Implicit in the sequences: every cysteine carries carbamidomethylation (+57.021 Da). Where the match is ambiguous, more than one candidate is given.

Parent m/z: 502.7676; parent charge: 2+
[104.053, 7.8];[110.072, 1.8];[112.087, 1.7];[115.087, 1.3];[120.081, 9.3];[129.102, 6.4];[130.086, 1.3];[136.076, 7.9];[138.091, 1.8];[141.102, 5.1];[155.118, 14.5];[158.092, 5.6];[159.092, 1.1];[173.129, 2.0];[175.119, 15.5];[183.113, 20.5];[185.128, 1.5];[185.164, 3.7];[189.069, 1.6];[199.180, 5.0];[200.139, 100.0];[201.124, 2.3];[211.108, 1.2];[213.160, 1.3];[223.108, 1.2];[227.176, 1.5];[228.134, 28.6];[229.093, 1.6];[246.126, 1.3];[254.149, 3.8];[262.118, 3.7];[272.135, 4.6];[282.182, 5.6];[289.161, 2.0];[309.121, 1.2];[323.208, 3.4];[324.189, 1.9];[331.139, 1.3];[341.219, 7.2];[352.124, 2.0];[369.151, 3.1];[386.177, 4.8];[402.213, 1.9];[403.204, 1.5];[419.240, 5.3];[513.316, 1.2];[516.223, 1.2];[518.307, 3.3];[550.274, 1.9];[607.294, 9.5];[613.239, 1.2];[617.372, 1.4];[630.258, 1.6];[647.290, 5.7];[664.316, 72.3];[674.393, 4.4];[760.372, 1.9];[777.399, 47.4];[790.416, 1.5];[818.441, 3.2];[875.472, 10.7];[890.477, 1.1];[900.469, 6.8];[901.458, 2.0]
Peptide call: NLIGGFNNR, very strong, 99%
Modifications: none; Formula: C43H69N15O13; Calculated mass: 1003.5199 Da; Precursor error: +0.7 ppm; Matched intensity: 70%; Bond coverage: 8 of 8; Taxon: Neurospora crassa; Measured neutral mass: 1003.521 Da; Termini: one end was not made by the enzyme
Labelled peaks:
[104.053, 7.8] "?";[110.072, 1.8] "?";[112.087, 1.7] "immonium R-NH3";[115.087, 1.3] "?";[120.081, 9.3] "immonium F";[129.102, 6.4] "?";[130.086, 1.3] "?";[136.076, 7.9] "?";[138.091, 1.8] "?";[141.102, 5.1] "?";[155.118, 14.5] "?";[158.092, 5.6] "y1-NH3";[159.092, 1.1] "?";[173.129, 2.0] "?";[175.119, 15.5] "y1";[183.113, 20.5] "?";[185.128, 1.5] "?";[185.164, 3.7] "?";[189.069, 1.6] "?";[199.180, 5.0] "internal-LI-CO";[200.139, 100.0] "a2";[201.124, 2.3] "?";[211.108, 1.2] "b2-NH3";[213.160, 1.3] "?";[223.108, 1.2] "?";[227.176, 1.5] "internal-LI";[228.134, 28.6] "b2";[229.093, 1.6] "internal-NN";[246.126, 1.3] "?";[254.149, 3.8] "?";[262.118, 3.7] "internal-FN";[272.135, 4.6] "y2-NH3";[282.182, 5.6] "?";[289.161, 2.0] "y2";[309.121, 1.2] "?";[323.208, 3.4] "b3-H2O";[324.189, 1.9] "b3-NH3";[331.139, 1.3] "?";[341.219, 7.2] "b3";[352.124, 2.0] "?";[369.151, 3.1] "?";[386.177, 4.8] "y3-NH3";[402.213, 1.9] "?";[403.204, 1.5] "y3";[419.240, 5.3] "?";[513.316, 1.2] "?";[516.223, 1.2] "?";[518.307, 3.3] "?";[550.274, 1.9] "y4";[607.294, 9.5] "y5";[613.239, 1.2] "?";[617.372, 1.4] "?";[630.258, 1.6] "?";[647.290, 5.7] "y6-NH3";[664.316, 72.3] "y6";[674.393, 4.4] "?";[760.372, 1.9] "y7-NH3";[777.399, 47.4] "y7";[790.416, 1.5] "?";[818.441, 3.2] "?";[875.472, 10.7] "?";[890.477, 1.1] "y8";[900.469, 6.8] "?";[901.458, 2.0] "?"

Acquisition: Species sampled: Neurospora crassa. The sample: strain: FGSC 2489; genotype: wild type; medium: Vogel's salts, pre-grown on 2% sucrose; treatment: glucomannodextrins; dose: 2 mM; time: 2 minute. Protease for the digest: trypsin. What were the spectra measured on? Q Exactive.